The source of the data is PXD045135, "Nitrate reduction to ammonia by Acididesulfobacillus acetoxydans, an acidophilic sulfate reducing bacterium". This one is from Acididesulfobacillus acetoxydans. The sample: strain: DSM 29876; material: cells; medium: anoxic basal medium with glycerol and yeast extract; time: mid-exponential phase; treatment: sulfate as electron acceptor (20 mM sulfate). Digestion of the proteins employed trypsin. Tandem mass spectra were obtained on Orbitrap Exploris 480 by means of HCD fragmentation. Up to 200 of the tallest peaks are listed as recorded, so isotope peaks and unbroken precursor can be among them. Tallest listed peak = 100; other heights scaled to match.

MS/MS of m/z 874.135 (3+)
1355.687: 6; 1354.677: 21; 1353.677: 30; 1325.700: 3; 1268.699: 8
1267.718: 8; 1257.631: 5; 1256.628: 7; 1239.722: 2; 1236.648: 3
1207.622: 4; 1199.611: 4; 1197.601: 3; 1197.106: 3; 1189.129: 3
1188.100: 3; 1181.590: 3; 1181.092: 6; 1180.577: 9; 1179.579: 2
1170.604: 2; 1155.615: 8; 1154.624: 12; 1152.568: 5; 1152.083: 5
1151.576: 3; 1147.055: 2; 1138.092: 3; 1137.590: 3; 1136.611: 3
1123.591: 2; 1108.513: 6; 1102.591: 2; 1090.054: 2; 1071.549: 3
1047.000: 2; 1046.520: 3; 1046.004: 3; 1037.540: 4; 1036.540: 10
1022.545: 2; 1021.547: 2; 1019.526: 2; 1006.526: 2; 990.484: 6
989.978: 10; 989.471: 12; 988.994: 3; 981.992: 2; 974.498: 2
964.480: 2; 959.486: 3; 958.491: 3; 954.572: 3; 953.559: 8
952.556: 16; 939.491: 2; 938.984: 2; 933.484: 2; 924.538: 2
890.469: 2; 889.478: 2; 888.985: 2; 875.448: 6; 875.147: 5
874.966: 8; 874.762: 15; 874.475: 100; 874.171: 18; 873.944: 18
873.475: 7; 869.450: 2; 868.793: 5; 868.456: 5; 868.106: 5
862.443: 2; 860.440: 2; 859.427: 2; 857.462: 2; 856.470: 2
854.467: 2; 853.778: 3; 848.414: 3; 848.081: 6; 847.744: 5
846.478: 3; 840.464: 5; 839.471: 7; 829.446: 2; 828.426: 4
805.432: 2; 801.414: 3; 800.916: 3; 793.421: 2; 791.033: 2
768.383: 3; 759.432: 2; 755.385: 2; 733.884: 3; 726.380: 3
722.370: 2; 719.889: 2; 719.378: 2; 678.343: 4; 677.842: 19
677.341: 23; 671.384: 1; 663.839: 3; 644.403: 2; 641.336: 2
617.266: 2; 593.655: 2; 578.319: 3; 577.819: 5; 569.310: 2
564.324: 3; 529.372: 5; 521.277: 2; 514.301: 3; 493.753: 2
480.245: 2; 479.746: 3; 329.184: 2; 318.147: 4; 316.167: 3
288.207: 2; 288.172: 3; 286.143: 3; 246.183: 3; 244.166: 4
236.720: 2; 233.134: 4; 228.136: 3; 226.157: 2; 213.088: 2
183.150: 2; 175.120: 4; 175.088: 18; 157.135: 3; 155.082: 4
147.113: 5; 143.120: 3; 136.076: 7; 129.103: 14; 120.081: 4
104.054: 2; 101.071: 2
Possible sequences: {"IKGTNPDLIW(ox)LPGYYNDDGLIVK": 0.90}
Mods: oxidation on W10; Calculated monoisotopic mass: 2619.3585 Da; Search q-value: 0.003; Protein's organism: Acididesulfobacillus acetoxydans; Precursor neutral mass: 2619.383 Da; Order taken from the database: I1-N5, P6-D7, Y15-N16, G19-I21
Fragment ions: y1-H2O at 129.103, immonium Y at 136.076, y1 at 147.113, int(PG) at 155.082, int(PD) at 213.088, y2 at 246.183, int(DGL) at 286.143, int(IW(ox)-CO) at 288.172, int(IW(ox)) at 316.167, int(PGY) at 318.147, b5 at 514.301, y5 at 529.372, b10-NH3^2 at 569.310, b10^2 at 577.819, b10^2 iso1 at 578.319, int(PDLIW(ox)) at 641.336, y6 at 644.403, y12^2 at 677.341, y12^2 iso1 at 677.842, y12^2 iso2 at 678.343, b7 at 726.380, y13^2 at 733.884, y7 at 759.432, b8 at 839.471, parent-NH3^3 at 868.456, parent-NH3^3 iso1 at 868.793, b9 at 952.556, b9 iso1 at 953.559, b17^2 at 988.994, y9-NH3 at 1019.526, y9 at 1036.540, y9 iso1 at 1037.540, b18^2 at 1046.520, b10-H2O at 1136.611, b10-NH3 at 1137.590, b10 at 1154.624, b21-NH3^2 at 1179.579, b21^2 at 1188.100, y10 at 1199.611, a11 at 1239.722, y11 at 1256.628, y11 iso1 at 1257.631, b11 at 1267.718, y12 at 1353.677, y12 iso1 at 1354.677, y12 iso2 at 1355.687